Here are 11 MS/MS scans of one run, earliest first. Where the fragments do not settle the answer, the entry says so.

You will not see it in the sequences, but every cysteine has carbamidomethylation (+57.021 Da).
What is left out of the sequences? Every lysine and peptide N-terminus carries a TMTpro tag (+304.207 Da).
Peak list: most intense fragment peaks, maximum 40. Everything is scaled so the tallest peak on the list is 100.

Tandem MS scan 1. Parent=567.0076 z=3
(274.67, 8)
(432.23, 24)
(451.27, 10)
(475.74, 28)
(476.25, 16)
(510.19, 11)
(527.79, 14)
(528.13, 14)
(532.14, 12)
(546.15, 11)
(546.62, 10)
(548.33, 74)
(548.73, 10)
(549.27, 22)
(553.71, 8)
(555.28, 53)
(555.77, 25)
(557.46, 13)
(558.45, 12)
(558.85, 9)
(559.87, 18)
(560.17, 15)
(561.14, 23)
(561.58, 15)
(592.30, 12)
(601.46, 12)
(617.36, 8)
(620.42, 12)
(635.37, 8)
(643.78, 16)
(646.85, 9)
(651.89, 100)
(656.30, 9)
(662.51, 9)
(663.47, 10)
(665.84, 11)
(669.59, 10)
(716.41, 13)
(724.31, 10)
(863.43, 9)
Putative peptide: VLGAAFSSNPK
Match confidence: 0.99
Other possibilities: -
Modified residues: only the fixed ones
Monoisotopic mass: 1697.9962 Da
Share of listed intensity explained: 31%
Backbone bonds with an ion: 8 of 10
Observed mass: 1698.001 Da
Ion assignments:
| m/z | ion |
|---|---|
| 274.67 | y2++ |
| 432.23 | b6++ |
| 451.27 | y1 |
| 475.74 | b7++ |
| 528.13 | y7++ |
| 548.33 | y2 |
| 561.14 | parent-H2O+++ |
| 592.30 | y9++ |
| 662.51 | y3 |
| 716.41 | b5 |
| 863.43 | b6 |

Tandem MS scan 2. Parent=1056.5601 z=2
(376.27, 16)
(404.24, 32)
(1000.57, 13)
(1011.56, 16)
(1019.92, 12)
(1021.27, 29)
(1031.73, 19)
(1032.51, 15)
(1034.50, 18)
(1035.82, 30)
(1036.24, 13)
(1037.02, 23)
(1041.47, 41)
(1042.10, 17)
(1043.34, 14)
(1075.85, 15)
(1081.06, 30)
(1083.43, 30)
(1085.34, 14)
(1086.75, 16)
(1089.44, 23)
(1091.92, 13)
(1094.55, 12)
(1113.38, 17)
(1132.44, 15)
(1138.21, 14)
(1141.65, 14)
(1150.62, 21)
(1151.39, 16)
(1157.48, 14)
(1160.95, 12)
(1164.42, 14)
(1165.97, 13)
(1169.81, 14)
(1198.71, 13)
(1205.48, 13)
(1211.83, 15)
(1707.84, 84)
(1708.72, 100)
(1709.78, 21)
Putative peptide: VPMMSLQHVTTPYFR at M+1
Match confidence: 0.25
Other possibilities: -
Observed mass: 2111.106 Da (M+1 peak)
Ion assignments:
| m/z | ion |
|---|---|
| 376.27 | a1 |
| 404.24 | b1 |
| 1707.84 | y14 |
| 1708.72 | y14 isotope |

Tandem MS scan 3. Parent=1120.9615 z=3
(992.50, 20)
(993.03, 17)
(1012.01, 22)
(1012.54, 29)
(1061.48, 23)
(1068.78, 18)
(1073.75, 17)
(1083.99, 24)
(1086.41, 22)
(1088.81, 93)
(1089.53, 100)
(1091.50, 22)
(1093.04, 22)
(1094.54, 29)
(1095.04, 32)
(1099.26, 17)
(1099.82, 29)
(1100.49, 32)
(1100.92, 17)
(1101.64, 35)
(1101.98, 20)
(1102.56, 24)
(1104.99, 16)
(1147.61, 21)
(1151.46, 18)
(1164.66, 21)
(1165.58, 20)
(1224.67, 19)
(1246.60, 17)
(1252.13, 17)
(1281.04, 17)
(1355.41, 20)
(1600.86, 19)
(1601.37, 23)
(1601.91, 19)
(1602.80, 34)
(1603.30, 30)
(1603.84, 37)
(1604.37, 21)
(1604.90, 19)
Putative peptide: TNLENVLSYPKDFACVHQALK at M+1
Match confidence: 0.45
Other possibilities: -
Observed mass: 3359.863 Da (M+1 peak)
Ion assignments:
| m/z | ion |
|---|---|
| 992.50 | b12++ |
| 1012.01 | y12++ |
| 1088.81 | b7 |
| 1093.04 | y13++ |

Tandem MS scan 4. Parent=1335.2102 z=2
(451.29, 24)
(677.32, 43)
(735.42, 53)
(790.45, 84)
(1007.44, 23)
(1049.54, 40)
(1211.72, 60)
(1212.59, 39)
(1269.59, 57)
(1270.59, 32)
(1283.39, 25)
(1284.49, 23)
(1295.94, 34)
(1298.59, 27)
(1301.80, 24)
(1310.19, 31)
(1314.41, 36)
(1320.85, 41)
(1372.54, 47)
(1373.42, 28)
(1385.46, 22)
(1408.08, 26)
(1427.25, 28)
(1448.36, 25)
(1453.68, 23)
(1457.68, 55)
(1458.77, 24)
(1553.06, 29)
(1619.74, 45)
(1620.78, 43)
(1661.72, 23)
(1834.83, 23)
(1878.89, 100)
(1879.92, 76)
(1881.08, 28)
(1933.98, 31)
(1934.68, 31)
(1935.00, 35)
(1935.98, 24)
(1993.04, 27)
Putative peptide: VCLIGCGFSTGYGSAVNVAK at M+1
Match confidence: 0.99
Other possibilities: -
Modified residues: only the fixed ones
Monoisotopic mass: 2667.4010 Da
Share of listed intensity explained: 58%
Backbone bonds with an ion: 10 of 19
Observed mass: 2668.406 Da (M+1 peak)
Ion assignments:
| m/z | ion |
|---|---|
| 451.29 | y1 |
| 677.32 | b3 |
| 735.42 | y4 |
| 790.45 | b4 |
| 1007.44 | b6 |
| 1049.54 | y8 |
| 1211.72 | b8 |
| 1269.59 | y10 |
| 1270.59 | y10 isotope |
| 1298.59 | b9 |
| 1457.68 | y12 |
| 1458.77 | y12 isotope |
| 1619.74 | b12 |
| 1620.78 | b12 isotope |
| 1661.72 | y14 |
| 1834.83 | b15 |
| 1878.89 | y16 |
| 1879.92 | y16 isotope |
| 1933.98 | b16 |

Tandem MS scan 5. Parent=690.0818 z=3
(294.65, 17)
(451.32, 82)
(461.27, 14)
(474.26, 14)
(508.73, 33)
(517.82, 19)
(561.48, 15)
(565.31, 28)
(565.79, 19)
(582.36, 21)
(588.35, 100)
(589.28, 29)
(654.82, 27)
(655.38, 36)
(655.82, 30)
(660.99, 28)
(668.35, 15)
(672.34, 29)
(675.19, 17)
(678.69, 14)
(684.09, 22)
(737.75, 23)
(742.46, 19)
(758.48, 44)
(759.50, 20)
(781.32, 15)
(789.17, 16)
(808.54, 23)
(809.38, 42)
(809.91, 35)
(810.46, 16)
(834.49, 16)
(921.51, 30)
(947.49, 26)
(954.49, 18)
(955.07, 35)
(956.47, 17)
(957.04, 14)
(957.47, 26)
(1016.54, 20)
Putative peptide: SELSLLSLYGIHK
Match confidence: 0.99
Other possibilities: -
Modified residues: only the fixed ones
Monoisotopic mass: 2067.2225 Da
Share of listed intensity explained: 54%
Backbone bonds with an ion: 6 of 12
Observed mass: 2067.224 Da
Ion assignments:
| m/z | ion |
|---|---|
| 294.65 | y2++ |
| 451.32 | y1 |
| 461.27 | y5++ |
| 474.26 | b6++ |
| 508.73 | b7-H2O++ |
| 517.82 | y6++ or b7++ |
| 561.48 | y7++ |
| 565.31 | b8-H2O++ |
| 588.35 | y2 |
| 589.28 | y2 isotope |
| 655.82 | b9++ |
| 758.48 | y4 |
| 759.50 | y4 isotope |
| 809.38 | b12++ |
| 834.49 | b5 |
| 921.51 | y5 |
| 947.49 | b6 |
| 1016.54 | b7-H2O |

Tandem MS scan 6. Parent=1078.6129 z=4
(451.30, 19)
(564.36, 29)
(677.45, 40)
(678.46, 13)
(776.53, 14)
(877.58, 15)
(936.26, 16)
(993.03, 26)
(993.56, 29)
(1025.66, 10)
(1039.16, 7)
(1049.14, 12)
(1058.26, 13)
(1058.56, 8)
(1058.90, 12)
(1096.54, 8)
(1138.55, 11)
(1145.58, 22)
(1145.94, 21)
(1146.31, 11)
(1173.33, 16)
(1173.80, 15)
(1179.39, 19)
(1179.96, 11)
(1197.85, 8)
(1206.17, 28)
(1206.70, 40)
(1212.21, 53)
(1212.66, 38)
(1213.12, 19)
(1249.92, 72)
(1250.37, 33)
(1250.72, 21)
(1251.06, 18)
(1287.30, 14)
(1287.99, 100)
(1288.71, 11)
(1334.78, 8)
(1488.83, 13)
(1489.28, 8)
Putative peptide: RPVKENFLHM[+15.9949]SVQSDDALLGNPVNFTVILK at M+1
Match confidence: 0.75
Other possibilities: RPVKEN[+0.9840]FLHM[+15.9949]SVQSDDALLGNPVNFTVILK (prob. 0.10)
Observed mass: 4310.422 Da (M+1 peak)
Ion assignments for the leading candidate:
| m/z | ion |
|---|---|
| 451.30 | y1 |
| 564.36 | y2 |
| 677.45 | y3 |
| 678.46 | y3 isotope |
| 776.53 | y4 |
| 877.58 | y5 |
| 993.03 | b21+++ |
| 1058.26 | b23+++ |
| 1138.55 | y7 |
| 1145.58 | b25+++ |
| 1212.21 | b27+++ |
| 1249.92 | b28+++ |
| 1287.30 | b29+++ |
| 1334.78 | y9 |
| 1489.28 | b21++ |

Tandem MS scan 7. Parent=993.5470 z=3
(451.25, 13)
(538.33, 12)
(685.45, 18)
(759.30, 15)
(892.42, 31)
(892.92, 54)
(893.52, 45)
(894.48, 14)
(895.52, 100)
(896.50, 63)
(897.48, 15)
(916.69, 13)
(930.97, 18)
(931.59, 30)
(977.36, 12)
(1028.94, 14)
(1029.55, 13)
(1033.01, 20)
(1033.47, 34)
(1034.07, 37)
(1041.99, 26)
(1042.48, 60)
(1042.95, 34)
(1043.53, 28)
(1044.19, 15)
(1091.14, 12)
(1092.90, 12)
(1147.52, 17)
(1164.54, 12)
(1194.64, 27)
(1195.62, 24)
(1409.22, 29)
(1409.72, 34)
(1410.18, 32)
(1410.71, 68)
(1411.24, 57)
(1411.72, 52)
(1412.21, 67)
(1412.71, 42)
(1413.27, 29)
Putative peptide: ASISTENFRPN[+0.9840]FDVSIPLFSK
Match confidence: 0.40
Other possibilities: ASISTEN[+0.9840]FRPNFDVSIPLFSK (prob. 0.15); ASISTENFRPNFDVSIPLFSK at M+1 (prob. 0.15)
Observed mass: 2977.619 Da
Ion assignments for the leading candidate:
| m/z | ion |
|---|---|
| 451.25 | y1 |
| 538.33 | y2 |
| 685.45 | y3 |
| 892.92 | b13++ |
| 893.52 | b6 |
| 894.48 | b6 isotope |
| 895.52 | y5 |
| 896.50 | y5 isotope |
| 1033.47 | b16-H2O++ |
| 1042.48 | b16++ |
| 1091.14 | b17++ |
| 1147.52 | b18++ |
| 1194.64 | y8 |
| 1195.62 | y8 isotope |

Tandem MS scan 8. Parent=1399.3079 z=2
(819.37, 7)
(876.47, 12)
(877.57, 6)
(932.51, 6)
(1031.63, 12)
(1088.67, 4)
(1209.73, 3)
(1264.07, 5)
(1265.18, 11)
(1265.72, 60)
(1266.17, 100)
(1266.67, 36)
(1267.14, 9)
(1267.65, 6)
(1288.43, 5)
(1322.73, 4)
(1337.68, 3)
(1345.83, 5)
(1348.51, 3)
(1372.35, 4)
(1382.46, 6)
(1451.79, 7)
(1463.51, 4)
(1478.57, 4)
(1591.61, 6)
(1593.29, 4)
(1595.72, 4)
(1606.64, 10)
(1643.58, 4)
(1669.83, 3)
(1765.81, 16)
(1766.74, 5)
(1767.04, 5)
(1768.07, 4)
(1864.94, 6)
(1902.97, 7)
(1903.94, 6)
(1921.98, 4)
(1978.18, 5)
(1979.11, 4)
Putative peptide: SGGTLVLVGLGSEMTTIPLLHAAVR at M+1
Match confidence: 0.90
Other possibilities: -
Modified residues: only the fixed ones
Monoisotopic mass: 2795.5904 Da
Share of listed intensity explained: 28%
Backbone bonds with an ion: 8 of 24
Protein match: Sorbitol dehydrogenase (SORD, F6XVN0)
Protein's organism: Macaca mulatta
Observed mass: 2796.601 Da (M+1 peak)
Ion assignments:
| m/z | ion |
|---|---|
| 819.37 | b6 |
| 876.47 | y8 |
| 877.57 | y8 isotope |
| 932.51 | b7 |
| 1031.63 | b8 |
| 1088.67 | b9 |
| 1322.73 | y12 |
| 1345.83 | b12 |
| 1451.79 | y13 |
| 1595.72 | y15 |
| 1765.81 | y17 |
| 1766.74 | y17 isotope |
| 1864.94 | y18 |
| 1902.97 | b17-H2O |
| 1903.94 | b17-H2O isotope |
| 1978.18 | y19 |
| 1979.11 | y19 isotope |

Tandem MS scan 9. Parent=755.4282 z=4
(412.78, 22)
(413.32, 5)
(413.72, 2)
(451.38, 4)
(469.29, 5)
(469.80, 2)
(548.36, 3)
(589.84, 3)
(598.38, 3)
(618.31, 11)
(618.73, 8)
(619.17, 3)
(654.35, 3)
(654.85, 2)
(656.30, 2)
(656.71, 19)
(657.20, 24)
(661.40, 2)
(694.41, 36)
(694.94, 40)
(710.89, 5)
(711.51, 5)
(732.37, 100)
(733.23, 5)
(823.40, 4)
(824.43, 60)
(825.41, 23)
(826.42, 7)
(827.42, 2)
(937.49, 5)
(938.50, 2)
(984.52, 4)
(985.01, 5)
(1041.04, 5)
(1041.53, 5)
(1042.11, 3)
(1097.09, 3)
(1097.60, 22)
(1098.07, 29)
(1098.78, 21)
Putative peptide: SWPFNLEEIKDLLPEM[+15.9949]K at M+1
Match confidence: 0.99
Other possibilities: -
Modified residues: oxidation on M16
Monoisotopic mass: 3016.6765 Da
Share of listed intensity explained: 45%
Backbone bonds with an ion: 8 of 16
Protein match: Ribonuclease T2 (RNASET2, F7ASF6)
Protein's organism: Macaca mulatta
Observed mass: 3017.684 Da (M+1 peak)
Ion assignments:
| m/z | ion |
|---|---|
| 412.78 | y4++ |
| 451.38 | y1 |
| 598.38 | y2 |
| 654.35 | b8++ |
| 657.20 | y11+++ or b3-H2O |
| 694.94 | y12+++ |
| 710.89 | b9++ |
| 824.43 | y4 |
| 825.41 | y4 isotope |
| 937.49 | y5 |
| 938.50 | y5 isotope |
| 984.52 | b11++ |
| 1041.04 | b12++ |
| 1098.07 | b13++ |

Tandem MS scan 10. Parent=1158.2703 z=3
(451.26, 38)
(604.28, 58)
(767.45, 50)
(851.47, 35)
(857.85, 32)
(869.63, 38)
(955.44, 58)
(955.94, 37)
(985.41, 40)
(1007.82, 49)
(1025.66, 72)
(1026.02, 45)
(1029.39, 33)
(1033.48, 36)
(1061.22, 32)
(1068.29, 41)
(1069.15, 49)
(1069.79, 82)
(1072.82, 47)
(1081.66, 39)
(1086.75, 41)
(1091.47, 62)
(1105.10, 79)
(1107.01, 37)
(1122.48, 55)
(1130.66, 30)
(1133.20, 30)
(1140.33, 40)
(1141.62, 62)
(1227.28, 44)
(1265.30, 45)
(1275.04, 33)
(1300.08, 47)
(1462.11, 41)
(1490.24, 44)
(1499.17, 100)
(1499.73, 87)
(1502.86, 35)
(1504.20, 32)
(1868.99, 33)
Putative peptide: WLPASMNTFSTQSLTLAIDSCQGTVVALR at M+1
Match confidence: 0.55
Other possibilities: -
Observed mass: 3471.789 Da (M+1 peak)
Ion assignments:
| m/z | ion |
|---|---|
| 604.28 | b2 |
| 985.41 | b15++ |
| 1502.86 | y14 |
| 1868.99 | b14 |

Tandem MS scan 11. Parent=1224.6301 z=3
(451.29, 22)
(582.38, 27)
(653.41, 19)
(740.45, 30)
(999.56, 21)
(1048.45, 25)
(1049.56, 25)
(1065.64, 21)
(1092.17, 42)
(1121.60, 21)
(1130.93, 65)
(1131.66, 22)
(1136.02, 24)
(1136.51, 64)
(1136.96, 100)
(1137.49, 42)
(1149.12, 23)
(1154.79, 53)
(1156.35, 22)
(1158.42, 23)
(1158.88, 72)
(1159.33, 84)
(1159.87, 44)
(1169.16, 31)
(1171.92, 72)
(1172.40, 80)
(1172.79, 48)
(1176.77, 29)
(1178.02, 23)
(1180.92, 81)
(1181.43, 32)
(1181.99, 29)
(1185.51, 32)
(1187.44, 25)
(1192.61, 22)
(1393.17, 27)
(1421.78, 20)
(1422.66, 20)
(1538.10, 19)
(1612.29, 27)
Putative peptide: DGFQLSLGN[+0.9840]ALFTDLVVDVQDTFMSAMK
Match confidence: 0.40
Other possibilities: DGFQ[+0.9840]LSLGNALFTDLVVDVQDTFMSAMK (prob. 0.10)
Observed mass: 3670.868 Da
Ion assignments for the leading candidate:
| m/z | ion |
|---|---|
| 451.29 | y1 |
| 582.38 | y2 |
| 653.41 | y3 |
| 740.45 | y4 |
| 1048.45 | b17++ or b7-NH3 |
| 1065.64 | b7 |
| 1421.78 | b11 |
| 1422.66 | b11 isotope |

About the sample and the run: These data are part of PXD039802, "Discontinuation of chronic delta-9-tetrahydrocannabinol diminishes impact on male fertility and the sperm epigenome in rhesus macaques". Derived from Macaca mulatta. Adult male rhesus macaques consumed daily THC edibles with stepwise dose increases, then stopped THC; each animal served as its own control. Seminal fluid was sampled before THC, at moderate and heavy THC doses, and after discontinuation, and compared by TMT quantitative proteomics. Digestion protease: trypsin. Data acquired on Orbitrap Fusion. Fragment masses are of low resolution, good to about 0.5 m/z.